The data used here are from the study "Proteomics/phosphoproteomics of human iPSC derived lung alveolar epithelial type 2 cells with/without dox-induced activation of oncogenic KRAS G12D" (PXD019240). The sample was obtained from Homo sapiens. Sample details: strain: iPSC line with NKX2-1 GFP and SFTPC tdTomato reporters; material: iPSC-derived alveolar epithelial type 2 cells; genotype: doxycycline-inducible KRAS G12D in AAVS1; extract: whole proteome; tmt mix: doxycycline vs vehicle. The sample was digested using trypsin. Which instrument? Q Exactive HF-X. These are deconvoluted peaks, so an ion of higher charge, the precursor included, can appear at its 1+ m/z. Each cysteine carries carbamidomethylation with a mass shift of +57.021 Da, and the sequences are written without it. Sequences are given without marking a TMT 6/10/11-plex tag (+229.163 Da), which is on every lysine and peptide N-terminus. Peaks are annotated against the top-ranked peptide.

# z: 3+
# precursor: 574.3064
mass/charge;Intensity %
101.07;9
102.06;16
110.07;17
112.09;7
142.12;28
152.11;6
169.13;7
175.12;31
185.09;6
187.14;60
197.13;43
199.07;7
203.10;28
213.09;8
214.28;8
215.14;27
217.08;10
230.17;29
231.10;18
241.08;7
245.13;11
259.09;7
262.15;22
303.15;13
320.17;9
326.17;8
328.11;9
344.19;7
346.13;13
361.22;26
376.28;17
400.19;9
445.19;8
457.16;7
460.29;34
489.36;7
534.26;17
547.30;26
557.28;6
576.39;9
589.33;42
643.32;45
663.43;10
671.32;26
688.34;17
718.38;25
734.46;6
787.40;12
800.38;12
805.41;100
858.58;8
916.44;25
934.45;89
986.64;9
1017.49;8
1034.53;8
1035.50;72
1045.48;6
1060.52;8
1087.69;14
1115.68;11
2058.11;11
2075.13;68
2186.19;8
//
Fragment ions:
  101.07 imm(Q)
  110.07 imm(H)
  230.17 tag ion
  376.28 y1
  400.19 b5^2+
  489.36 y2
  534.26 b3
  576.39 y3
  643.32 a4
  663.43 y4
  671.32 b4
  734.46 y5
Proposed peptide: SCGHQTSASSLK, 90%
Modifications: only the fixed ones | Theoretical neutral mass: 1719.8980 Da | Share of listed intensity explained: 16% | Bond coverage: 8 of 11 | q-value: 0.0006 | Protein's organism: Homo sapiens | Order taken from the database: S1-G3, T6-S7